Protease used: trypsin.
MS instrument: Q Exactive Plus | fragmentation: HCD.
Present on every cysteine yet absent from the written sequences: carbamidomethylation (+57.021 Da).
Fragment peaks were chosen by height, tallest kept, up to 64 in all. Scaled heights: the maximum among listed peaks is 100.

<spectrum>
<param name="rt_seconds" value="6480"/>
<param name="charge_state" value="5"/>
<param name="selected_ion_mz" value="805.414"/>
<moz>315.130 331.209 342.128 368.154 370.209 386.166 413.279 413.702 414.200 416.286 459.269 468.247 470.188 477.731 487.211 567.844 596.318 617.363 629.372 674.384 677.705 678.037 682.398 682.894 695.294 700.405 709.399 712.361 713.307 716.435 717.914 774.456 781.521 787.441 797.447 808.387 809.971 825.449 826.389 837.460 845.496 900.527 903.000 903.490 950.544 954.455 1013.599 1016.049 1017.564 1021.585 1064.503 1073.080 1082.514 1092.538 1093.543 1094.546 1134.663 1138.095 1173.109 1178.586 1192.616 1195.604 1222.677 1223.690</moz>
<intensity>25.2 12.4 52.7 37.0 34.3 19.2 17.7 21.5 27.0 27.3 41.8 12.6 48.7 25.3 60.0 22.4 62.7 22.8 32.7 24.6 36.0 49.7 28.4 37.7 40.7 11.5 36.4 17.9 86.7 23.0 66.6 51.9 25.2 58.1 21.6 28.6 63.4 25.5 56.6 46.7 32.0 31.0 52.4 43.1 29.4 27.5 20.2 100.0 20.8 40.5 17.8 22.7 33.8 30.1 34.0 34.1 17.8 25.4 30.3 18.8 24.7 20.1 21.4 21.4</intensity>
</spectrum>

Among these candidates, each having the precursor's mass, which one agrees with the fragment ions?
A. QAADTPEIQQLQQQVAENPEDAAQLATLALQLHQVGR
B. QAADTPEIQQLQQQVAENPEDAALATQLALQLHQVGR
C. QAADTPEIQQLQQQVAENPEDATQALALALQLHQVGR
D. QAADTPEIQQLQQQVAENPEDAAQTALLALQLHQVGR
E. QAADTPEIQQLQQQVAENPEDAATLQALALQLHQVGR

B; QAADTPEIQQLQQQVAENPEDAALATQLALQLHQVGR.

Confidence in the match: 99%
Identified fragments:
mz,ion
315.130,internal-AEN
331.209,y3
342.128,internal-PED
368.154,b4-H2O
370.209,internal-IQQ
386.166,b4
414.200,internal-VAEN
459.269,y4
468.247,internal-PEIQ
470.188,b5-NH3
487.211,b5
567.844,y10++
596.318,y5
677.705,y19+++
678.037,y19+++ isotope
682.398,y12++
682.894,y12++ isotope
695.294,b7-H2O
709.399,y6
713.307,b7
717.914,y13++
774.456,y14++
808.387,b8-H2O
809.971,y15++
826.389,b8
837.460,y7
845.496,y16++
903.000,y17++
950.544,y8
954.455,b9
1016.049,y19++
1021.585,y9
1064.503,b10-H2O
1073.080,y20++
1082.514,b10
1134.663,y10
1173.109,y22++
1178.586,b11-NH3
1195.604,b11